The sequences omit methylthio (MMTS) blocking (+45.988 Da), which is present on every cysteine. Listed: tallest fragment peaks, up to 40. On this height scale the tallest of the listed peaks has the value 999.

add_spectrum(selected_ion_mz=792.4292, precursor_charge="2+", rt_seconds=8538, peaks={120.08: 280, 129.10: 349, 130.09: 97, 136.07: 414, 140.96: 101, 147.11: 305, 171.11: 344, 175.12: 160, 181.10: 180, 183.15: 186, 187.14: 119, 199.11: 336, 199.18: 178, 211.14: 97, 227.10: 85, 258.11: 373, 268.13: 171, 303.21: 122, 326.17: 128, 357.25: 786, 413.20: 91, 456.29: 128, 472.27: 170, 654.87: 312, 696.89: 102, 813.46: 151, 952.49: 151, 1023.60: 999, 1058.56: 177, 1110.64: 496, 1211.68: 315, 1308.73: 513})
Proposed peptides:
#1 SSTPTSPIDLIDPIK: 99%
Chemical formula: C70H118N16O25
Mass error: -1.0 ppm
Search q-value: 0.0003
Protein's organism: Saccharomyces cerevisiae
Precursor neutral mass: 1582.844 Da
Residues whose order the peaks leave open: S1-T3, P7-I8, D9-I11, P13-I14
Peaks accounted for:
y9: 1023.60
y3: 357.25
y12: 1308.73
y10: 1110.64
b3-18: 258.11
y1-18: 129.10
int(TP-28): 171.11
int(TP): 199.11
y11: 1211.68
y12^2: 654.87
y1: 147.11
int(PI-28): 183.15
int(TP-18): 181.10
y4: 472.27
y7: 813.46
int(PID): 326.17
y1-17: 130.09
int(PI): 211.14
int(SPID): 413.20

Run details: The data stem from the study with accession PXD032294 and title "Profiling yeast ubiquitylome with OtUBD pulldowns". Derived from Saccharomyces cerevisiae. The proteins had been digested by trypsin. The instrument in this experiment was Q Exactive.